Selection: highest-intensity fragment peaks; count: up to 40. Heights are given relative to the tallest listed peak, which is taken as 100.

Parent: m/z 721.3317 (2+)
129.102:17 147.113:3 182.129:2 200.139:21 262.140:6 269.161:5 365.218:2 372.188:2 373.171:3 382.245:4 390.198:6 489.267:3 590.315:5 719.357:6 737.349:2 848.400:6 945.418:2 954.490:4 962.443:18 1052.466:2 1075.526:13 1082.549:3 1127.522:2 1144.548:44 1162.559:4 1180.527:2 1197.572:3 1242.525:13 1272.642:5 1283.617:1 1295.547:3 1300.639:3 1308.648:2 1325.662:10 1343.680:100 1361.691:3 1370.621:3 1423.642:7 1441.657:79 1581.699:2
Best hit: AKS[Phospho]INEETVQDK
Assignment confidence: 99%
Calculated mass: 1440.6498 Da | Mass error: -0.6 ppm | Bonds covered: 11 of 11 | Order taken from the database: none
Assigned peaks: 129.102 (y1-H2O), 147.113 (y1), 182.129 (b2-H2O), 200.139 (b2), 262.140 (y2), 269.161 (b3-H3PO4), 372.188 (y3-H2O), 373.171 (y3-NH3), 382.245 (b4-H3PO4), 390.198 (y3), 489.267 (y4), 590.315 (y5), 719.357 (y6), 848.400 (y7), 945.418 (y8-NH3), 954.490 (b9-H3PO4), 962.443 (y8), 1052.466 (b9), 1075.526 (y9), 1082.549 (b10-H3PO4), 1144.548 (y10-H3PO4), 1180.527 (b10), 1197.572 (b11-H3PO4), 1242.525 (y10), 1272.642 (y11-H3PO4), 1295.547 (b11), 1370.621 (y11), 1441.657 (precursor)

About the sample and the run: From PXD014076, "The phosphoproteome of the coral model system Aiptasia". Material from Exaiptasia diaphana was analysed. Sample conditions: material: whole anemones; extract: TiO2 phosphopeptide enrichment after high pH fractionation. Peptides were produced with trypsin as the protease. Where isotope peaks gave a fragment's charge, it was converted to its singly charged m/z.